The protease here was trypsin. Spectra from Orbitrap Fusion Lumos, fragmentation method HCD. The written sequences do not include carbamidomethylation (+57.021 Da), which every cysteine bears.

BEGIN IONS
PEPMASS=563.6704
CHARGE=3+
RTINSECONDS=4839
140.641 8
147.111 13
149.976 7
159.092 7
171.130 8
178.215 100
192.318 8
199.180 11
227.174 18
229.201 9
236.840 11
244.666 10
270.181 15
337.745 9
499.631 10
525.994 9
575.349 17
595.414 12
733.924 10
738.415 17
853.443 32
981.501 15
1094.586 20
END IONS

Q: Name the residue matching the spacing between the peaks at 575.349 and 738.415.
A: The observed gap, 163.066, agrees with the residue mass of tyrosine (Y), 163.063.

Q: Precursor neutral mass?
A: Neutral mass: 1687.989 Da; formula: (m/z − 1.00728) × 3.

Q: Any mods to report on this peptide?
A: Yes, as follows: a diglycine remnant of ubiquitin on K13.

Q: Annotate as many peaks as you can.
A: y(1) +K = 147.111 | y(3)++ +VK[+114.0429] = 244.666 | y(4) +S = 575.349 | y(5) +Y = 738.415 | y(6) +D = 853.443 | y(7) +Q = 981.501 | y(8) +L = 1094.586 | b(3) +VGL = 270.181 | b(6) +VLL = 595.414

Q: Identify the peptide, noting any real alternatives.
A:
1. VGLVLLLQDYSVK[+114.0429]K (prob. 0.98)

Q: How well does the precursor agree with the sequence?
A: Expected m/z 563.6697; deviation +1.3 ppm.

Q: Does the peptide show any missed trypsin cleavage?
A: Count: 0.